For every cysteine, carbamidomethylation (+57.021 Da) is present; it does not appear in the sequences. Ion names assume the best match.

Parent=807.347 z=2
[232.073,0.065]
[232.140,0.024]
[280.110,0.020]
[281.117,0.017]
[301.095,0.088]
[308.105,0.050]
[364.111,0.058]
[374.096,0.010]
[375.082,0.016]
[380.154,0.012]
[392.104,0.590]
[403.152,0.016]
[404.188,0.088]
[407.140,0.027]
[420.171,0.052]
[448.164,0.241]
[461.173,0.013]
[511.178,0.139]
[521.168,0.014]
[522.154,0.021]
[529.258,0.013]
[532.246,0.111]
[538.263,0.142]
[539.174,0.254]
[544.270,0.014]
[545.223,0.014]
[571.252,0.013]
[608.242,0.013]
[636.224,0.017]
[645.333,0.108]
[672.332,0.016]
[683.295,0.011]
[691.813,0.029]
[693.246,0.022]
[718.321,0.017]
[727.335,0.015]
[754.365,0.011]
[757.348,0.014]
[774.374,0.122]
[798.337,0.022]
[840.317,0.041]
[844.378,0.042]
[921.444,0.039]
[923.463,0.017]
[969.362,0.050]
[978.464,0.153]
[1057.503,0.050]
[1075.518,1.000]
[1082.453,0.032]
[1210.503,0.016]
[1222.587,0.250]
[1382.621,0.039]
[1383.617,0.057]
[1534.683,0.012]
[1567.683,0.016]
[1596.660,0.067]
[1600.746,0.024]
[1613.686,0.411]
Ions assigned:
| m/z | ion |
|---|---|
| 232.140 | y2 |
| 404.188 | y4 |
| 532.246 | y5 |
| 645.333 | y6 |
| 774.374 | y7 |
| 921.444 | y8 |
| 978.464 | y9 |
| 1075.518 | y10 |
| 538.263 | y10^2+ |
| 1222.587 | y11 |
| 1382.621 | y12 |
| 691.813 | y12^2+ |
| 727.335 | y13^2+ |
| 232.073 | b2 |
| 392.104 | b3 |
| 539.174 | b4 |
| 636.224 | b5 |
| 693.246 | b6 |
| 840.317 | b7 |
| 969.362 | b8 |
| 1082.453 | b9 |
| 1210.503 | b10 |
| 757.348 | y7-NH3 |
| 1057.503 | y10-H2O |
| 529.258 | y10-H2O^2+ |
| 683.295 | y12-NH3^2+ |
| 718.321 | y13-H2O^2+ |
| 374.096 | b3-H2O |
| 521.168 | b4-H2O |
| 364.111 | a3 |
| 511.178 | a4 |
| 798.337 | parent-H2O^2+ |
| 1613.686 | parent |
| 280.110 | internal CF-CO |
| 308.105 | internal CF |
| 672.332 | internal PGFELQ |
| 1383.617 | y12 iso1 |
ID: CACFPGFELQGDGR (high, 99%)
Chemical formula: C68H100N20O22S2; Monoisotopic mass: 1612.6762 Da; Protein match: Fibulin-2 (Fbln2, P37889); Position in protein: 619-632; Species: Mus musculus; Order taken from the database: G11-D12, G13-R14

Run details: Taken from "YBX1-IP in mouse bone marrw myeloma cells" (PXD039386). The sample was obtained from Mus musculus. Cell lysis, YBX1 immunoprecipitation, SDS-PAGE, in-gel reduction (DTT), alkylation (iodoacetamide) and trypsin digestion, peptide extraction with acetonitrile/formic acid; LC-MS/MS on Q Exactive HF. Sample details: material: bone marrow myeloma cells; treatment: immunoprecipitation with anti-YBX1 antibody; extract: YBX1 immunoprecipitate, in-gel trypsin digest. The protease used was trypsin. Acquired on Q Exactive HF with CID.